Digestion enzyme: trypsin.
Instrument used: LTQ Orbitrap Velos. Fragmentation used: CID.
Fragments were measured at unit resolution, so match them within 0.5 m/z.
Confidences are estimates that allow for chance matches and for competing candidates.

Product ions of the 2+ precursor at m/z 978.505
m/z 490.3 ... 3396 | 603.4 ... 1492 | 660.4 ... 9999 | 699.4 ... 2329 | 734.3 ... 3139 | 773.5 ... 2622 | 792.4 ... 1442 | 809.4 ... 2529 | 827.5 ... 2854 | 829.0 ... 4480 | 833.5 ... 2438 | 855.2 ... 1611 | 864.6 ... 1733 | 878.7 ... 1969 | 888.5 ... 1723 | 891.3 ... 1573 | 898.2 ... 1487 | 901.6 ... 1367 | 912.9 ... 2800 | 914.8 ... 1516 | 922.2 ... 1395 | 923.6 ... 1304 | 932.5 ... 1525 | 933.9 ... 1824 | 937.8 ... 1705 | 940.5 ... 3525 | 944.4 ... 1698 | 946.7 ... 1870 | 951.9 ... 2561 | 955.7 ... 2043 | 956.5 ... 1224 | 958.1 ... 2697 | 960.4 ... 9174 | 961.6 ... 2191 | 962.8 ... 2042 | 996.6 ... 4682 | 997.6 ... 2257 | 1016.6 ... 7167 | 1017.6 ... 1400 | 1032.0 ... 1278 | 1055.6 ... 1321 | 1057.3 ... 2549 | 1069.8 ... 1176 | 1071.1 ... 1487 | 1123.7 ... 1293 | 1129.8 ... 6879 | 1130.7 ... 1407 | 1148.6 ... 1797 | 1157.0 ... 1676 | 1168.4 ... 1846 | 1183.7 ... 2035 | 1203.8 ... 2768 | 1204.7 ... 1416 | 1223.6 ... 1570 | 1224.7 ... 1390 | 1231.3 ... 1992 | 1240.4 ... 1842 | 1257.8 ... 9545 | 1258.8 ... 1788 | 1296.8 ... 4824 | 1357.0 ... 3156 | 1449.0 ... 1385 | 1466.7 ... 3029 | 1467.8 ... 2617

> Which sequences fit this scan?
DLGANEVQLDQIGIDVTR (99%)

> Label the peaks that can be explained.
660.4	y6
1257.8	y11
1016.6	y9
1129.8	y10
1296.8	b12
940.5	b9
490.3	y4
1357.0	y12
1466.7	b14
827.5	b8
773.5	y7
1467.8	b14 M+1
809.4	b8-18
699.4	b7
1183.7	b11
1258.8	y11 M+1
864.6	y16(2+)
603.4	y5
1130.7	y10 M+1
1017.6	y9 M+1
901.6	y8
1055.6	b10
923.6	b9-17

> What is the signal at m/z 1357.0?
m/z 1357.0 is labelled y12, which refers to the last 12 residues (VQLDQIGIDVTR), charge 1+.